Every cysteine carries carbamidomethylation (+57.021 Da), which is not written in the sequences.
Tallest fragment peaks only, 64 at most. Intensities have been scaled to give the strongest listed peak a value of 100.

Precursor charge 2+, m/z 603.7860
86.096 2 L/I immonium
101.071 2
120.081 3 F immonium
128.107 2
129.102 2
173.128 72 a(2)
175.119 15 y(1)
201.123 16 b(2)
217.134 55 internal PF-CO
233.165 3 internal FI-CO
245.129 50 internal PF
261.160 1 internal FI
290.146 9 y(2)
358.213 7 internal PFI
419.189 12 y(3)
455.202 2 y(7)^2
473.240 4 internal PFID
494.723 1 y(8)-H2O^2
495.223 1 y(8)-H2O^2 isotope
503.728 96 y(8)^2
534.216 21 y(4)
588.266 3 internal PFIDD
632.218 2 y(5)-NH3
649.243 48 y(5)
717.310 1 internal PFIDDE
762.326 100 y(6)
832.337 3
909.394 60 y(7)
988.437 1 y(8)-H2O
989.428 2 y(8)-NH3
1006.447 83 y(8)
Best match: TVPFIDDEDR [0.99]
Chemical formula: C52H79N13O20
Calculated mass: 1205.5564 Da
Precursor mass error: +0.8 ppm
Explained intensity: 99%
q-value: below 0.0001
Taxon: Prevotella intermedia
Measured neutral mass: 1205.557 Da
Order not fixed by the main ion series: T1-V2

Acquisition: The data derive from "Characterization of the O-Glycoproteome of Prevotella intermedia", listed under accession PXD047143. The sample is from Prevotella intermedia ATCC 25611 = DSM 20706. Sample details: strain: ATCC 25611. Enzymatic digestion was performed using trypsin. Instrument = Orbitrap Fusion Lumos.